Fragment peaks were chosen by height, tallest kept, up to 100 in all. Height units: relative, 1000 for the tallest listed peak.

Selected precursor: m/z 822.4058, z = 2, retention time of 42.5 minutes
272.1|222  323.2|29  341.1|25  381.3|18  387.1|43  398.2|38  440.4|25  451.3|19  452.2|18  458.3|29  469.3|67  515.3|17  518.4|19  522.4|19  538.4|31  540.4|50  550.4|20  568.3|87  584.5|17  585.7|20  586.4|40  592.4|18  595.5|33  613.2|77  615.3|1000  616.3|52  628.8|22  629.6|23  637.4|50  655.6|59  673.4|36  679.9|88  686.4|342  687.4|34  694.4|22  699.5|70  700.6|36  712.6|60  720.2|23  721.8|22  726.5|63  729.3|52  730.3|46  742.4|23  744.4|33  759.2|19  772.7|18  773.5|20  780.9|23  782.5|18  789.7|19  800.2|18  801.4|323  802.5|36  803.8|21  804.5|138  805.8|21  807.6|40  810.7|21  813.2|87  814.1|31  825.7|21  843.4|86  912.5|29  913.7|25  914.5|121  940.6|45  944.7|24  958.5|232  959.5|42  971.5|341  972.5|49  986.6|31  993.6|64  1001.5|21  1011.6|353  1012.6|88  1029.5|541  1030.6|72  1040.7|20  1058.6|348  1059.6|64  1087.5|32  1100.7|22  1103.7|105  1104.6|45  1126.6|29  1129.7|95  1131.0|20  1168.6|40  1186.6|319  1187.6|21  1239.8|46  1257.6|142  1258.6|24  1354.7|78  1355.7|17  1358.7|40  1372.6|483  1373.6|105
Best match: VSVTAGASGLDAPMDPR (confidence 0.99)
Modified residues: none | Theoretical neutral mass: 1642.7985 Da | Mass error: -0.9 ppm | Matched intensity: 74% | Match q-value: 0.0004
Fragment ions: 272.1 is y2 | 615.3 is y5 | 686.4 is y6 | 801.4 is y7 | 914.5 is y8 | 971.5 is y9 | 1058.6 is y10 | 1129.7 is y11 | 1186.6 is y12 | 1358.7 is y14 | 679.9 is y14++ | 458.3 is b5 | 515.3 is b6 | 586.4 is b7 | 673.4 is b8 | 843.4 is b10 | 958.5 is b11 | 1029.5 is b12 | 1126.6 is b13 | 1372.6 is b15 | 1168.6 is y12-H2O | 440.4 is b5-H2O | 568.3 is b7-H2O | 1011.6 is b12-H2O | 1354.7 is b15-H2O | 1001.5 is a12 | 1257.6 is y13 or b14 | 813.2 is precursor-H2O++ | 616.3 is y5 isotope | 687.4 is y6 isotope | 802.5 is y7 isotope | 959.5 is b11 isotope | 972.5 is y9 isotope | 1012.6 is b12-H2O isotope | 1030.6 is b12 isotope | 1059.6 is y10 isotope | 1187.6 is y12 isotope | 1355.7 is b15-H2O isotope | 1373.6 is b15 isotope

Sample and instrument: Sample details: run type: fraction series; organism: Methanosaeta and Candidatus Velamenicoccus archaeovorus (enrichment culture); material: cells; medium: methanogenic medium with limonene as carbon source; fraction: gel slice 10. Proteolysis was carried out with trypsin. The peptide ions were fragmented by CID; the mass spectrometer was LTQ Orbitrap Velos. Low-resolution MS/MS; allow 0.5 m/z on fragment masses.